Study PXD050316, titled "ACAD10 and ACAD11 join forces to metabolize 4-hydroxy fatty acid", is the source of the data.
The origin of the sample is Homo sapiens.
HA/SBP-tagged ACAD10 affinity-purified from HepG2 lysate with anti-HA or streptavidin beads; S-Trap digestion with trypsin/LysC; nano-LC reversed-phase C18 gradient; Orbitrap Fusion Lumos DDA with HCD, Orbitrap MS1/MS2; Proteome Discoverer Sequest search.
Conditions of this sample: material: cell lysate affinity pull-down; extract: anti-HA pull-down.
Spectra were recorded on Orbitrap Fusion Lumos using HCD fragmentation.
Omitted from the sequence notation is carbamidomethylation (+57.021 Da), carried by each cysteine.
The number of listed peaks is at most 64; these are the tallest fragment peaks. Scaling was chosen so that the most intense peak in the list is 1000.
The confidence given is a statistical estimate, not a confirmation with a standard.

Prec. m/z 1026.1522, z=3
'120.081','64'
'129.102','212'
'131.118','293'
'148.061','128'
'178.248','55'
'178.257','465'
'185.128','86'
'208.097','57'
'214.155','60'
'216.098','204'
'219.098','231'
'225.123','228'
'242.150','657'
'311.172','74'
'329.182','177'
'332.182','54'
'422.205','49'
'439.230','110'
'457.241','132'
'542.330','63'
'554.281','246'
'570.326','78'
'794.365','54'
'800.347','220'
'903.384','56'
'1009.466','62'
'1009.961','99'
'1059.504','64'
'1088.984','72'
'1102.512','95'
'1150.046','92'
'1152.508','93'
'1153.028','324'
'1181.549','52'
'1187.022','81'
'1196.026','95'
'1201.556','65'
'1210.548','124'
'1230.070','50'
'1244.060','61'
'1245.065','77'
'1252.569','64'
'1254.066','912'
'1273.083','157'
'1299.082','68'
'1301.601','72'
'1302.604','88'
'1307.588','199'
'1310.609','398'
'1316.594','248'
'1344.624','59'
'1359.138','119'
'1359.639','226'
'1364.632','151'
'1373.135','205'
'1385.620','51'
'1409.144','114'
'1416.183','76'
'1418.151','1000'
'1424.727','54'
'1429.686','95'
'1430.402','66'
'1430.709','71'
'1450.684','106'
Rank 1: LQSQISDTSVVLSMDNSRSLDMDSIIAE plus a sodium ion in place of a proton (+21.982 Da), site not determined, probability 0.90
Explained peaks: 148.061 (y1), 219.098 (y2), 332.182 (y3), 800.347 (y7), 903.384 (y16(2+)), 1009.466 (y18(2+)), 1102.512 (y20(2+)), 1153.028 (y21(2+)), 1210.548 (y22(2+)), 1254.066 (y23(2+)), 1310.609 (y24(2+)), 1418.151 (y26(2+)), 242.150 (b2), 329.182 (b3), 457.241 (b4), 570.326 (b5), 1273.083 (b23(2+)), 1316.594 (b24(2+)), 1373.135 (b25(2+)), 1429.686 (b26(2+)), 1201.556 (y22-H2O(2+)), 1245.065 (y23-H2O(2+)), 1301.601 (y24-H2O(2+)), 1409.144 (y26-H2O(2+)), 225.123 (b2-NH3), 311.172 (b3-H2O), 439.230 (b4-H2O), 1307.588 (b24-H2O(2+)), 1364.632 (b25-NH3(2+)), 214.155 (a2), 542.330 (a5), 185.128 (internal IA), 216.098 (internal QS), 1009.961 (y18(2+) isotope)